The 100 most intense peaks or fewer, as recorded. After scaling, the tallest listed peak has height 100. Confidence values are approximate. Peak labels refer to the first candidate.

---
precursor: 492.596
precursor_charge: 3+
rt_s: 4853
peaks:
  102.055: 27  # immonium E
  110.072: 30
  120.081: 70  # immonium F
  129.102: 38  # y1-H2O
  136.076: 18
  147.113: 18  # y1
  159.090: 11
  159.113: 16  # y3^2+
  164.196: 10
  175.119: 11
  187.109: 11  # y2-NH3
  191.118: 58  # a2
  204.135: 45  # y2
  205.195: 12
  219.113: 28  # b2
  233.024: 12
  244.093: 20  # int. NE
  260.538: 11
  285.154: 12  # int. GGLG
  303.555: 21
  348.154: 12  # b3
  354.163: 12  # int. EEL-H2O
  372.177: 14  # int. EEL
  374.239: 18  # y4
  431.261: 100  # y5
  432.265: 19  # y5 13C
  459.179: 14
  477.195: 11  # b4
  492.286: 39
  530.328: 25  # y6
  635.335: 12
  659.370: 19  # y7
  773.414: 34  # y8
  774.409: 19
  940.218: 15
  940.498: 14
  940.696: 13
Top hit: AFEELLNEVGGLGK
Conf.: near certain, 99%
Elemental formula: C66H106N16O22; Calculated mass: 1474.7668 Da; Matched intensity: 70%; Backbone bonds with an ion: 11 of 13; Protein's organism: Bos taurus; Observed mass: 1474.766 Da; Order taken from the database: A1-F2

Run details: Biological source: Bos taurus. Protease used: trypsin. The data come from Q Exactive HF.